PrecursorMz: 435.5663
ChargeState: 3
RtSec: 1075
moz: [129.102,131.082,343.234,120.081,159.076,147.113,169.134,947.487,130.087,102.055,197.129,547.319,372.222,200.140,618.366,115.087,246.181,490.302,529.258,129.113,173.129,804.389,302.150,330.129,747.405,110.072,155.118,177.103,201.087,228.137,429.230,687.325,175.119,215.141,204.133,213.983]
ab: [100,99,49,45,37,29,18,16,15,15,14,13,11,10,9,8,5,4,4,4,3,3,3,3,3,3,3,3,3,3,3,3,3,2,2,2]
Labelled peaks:
- y1, 147.11
- y2, 246.18
- y3, 343.23
- y4, 490.30
- y5, 547.32
- y6, 618.37
- y7, 747.41
- y9, 947.49
- b2, 159.08
- b7, 687.33
- y1-18, 129.10
- y1-17, 130.09
- a2, 131.08
- internal PV-28, 169.13
- internal PV, 197.13
- internal AK, 200.14
- internal AE, 201.09
- internal GFP, 302.15
- internal AEE, 330.13
- immonium E, 102.06
- immonium F, 120.08
Candidates:
  SAAKAEEAGFPVK	confident, 99%
Mods: none | Chemical formula: C58H93N15O19 | Error: -0.1 ppm | Share of listed intensity explained: 90% | Backbone bonds with an ion: 9 of 12 | Source protein: Ketol-acid reductoisomerase (ilvC, A0ACD4B1R5)

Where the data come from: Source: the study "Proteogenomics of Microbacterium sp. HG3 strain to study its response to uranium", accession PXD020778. This one is from Microbacterium sp. The sample: strain: HG3. Enzyme: trypsin. Acquisition was done on Q Exactive HF.